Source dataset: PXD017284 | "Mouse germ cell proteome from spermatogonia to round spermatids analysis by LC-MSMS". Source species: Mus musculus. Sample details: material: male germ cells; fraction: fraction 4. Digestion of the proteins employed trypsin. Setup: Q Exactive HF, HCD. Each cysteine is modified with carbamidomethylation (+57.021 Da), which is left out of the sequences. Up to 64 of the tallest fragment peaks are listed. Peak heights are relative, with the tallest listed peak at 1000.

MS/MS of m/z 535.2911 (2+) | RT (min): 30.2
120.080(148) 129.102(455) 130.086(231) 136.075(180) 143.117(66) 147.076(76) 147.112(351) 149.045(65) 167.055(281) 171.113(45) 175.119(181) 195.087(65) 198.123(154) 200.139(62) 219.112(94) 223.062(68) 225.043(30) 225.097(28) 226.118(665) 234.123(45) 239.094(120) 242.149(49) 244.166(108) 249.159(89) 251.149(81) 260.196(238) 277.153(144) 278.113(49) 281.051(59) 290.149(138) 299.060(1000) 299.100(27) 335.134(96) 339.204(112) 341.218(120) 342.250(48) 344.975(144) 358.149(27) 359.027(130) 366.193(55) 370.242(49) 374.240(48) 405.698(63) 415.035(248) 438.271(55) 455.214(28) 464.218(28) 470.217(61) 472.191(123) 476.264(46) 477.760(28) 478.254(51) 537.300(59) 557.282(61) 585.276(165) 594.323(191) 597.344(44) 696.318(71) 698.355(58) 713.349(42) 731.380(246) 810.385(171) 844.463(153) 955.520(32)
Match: PQIHGYNIK, probability 99%
Theoretical neutral mass: 1068.5716 Da | Backbone bonds with an ion: 7 of 8 | From protein: Elongator complex protein 2 (Elp2, Q91WG4) | Location: 436-444 | Neutral mass: 1068.568 Da | Stretches of unproven order: P1-Q2
Peak assignments: 129.102 y1-H2O | 130.086 y1-NH3 | 136.075 immonium Y | 147.112 y1 | 198.123 a2 | 226.118 b2 | 260.196 y2 | 335.134 int. GYN | 339.204 b3 | 358.149 int. HGY | 366.193 y6^2+ | 374.240 y3 | 405.698 b7^2+ | 472.191 int. HGYN | 476.264 b4 | 478.254 y8-NH3^2+ | 537.300 y4 | 594.323 y5 | 731.380 y6 | 810.385 b7 | 844.463 y7